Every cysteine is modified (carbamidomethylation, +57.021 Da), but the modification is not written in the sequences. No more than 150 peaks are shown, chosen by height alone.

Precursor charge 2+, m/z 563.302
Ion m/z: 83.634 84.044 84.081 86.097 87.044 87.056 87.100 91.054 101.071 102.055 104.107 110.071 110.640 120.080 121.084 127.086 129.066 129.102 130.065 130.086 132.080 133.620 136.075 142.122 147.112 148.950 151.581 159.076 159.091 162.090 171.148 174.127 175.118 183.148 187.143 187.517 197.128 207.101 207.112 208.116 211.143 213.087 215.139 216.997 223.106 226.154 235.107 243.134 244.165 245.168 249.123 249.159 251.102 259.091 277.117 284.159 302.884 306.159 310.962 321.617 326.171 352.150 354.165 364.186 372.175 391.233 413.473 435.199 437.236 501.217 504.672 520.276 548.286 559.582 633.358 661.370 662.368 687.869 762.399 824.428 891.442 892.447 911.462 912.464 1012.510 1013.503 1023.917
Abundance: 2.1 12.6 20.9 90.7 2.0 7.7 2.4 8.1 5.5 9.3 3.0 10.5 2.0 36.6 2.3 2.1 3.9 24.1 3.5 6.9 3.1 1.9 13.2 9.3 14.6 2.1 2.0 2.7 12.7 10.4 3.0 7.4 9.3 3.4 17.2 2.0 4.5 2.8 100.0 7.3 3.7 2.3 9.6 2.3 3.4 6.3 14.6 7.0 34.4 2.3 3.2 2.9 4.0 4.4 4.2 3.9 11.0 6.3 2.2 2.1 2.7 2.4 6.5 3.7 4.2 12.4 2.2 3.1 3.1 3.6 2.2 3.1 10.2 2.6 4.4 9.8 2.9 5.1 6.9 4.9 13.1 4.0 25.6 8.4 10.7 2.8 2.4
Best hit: ITSYLLEMR, 99%
Calculated monoisotopic mass: 1124.5900 Da | Bonds covered: 8 of 8 | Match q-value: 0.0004 | From protein: Titin (Ttn, A2ASS6) | Residues: 30366-30374 | Species: Mus musculus | Residues whose order the peaks leave open: none
Peak assignments:
m/z 175.12: y(1)
m/z 306.16: y(2)
m/z 435.20: y(3)
m/z 548.29: y(4)
m/z 661.37: y(5)
m/z 824.43: y(6)
m/z 911.46: y(7)
m/z 1012.51: y(8)
m/z 215.14: b(2)
m/z 197.13: b(2)-H2O
m/z 284.16: b(3)-H2O
m/z 187.14: a(2)
m/z 352.15: TSY internal
m/z 364.19: SYL internal
m/z 84.04: imm(E-H2O)
m/z 86.10: imm(L/I)
m/z 102.06: imm(E)
m/z 136.08: imm(Y)
m/z 87.10: imm(L/I) iso1
m/z 662.37: y(5) iso1
m/z 912.46: y(7) iso1

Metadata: Species: Mus musculus. Co-immunoprecipitation proteomics from mouse hearts to examine interaction partners of BCKDH complex component DBT and of MCCA in wild type versus mitolnc-deficient mice. Specific antibody pull-downs are compared with IgG control pull-downs, with three biological replicates per group, each analysed as several runs. The sample: genotype: wild type; treatment: IgG control pull-down. Proteolysis: trypsin. MS instrument: Q Exactive | fragmentation: HCD.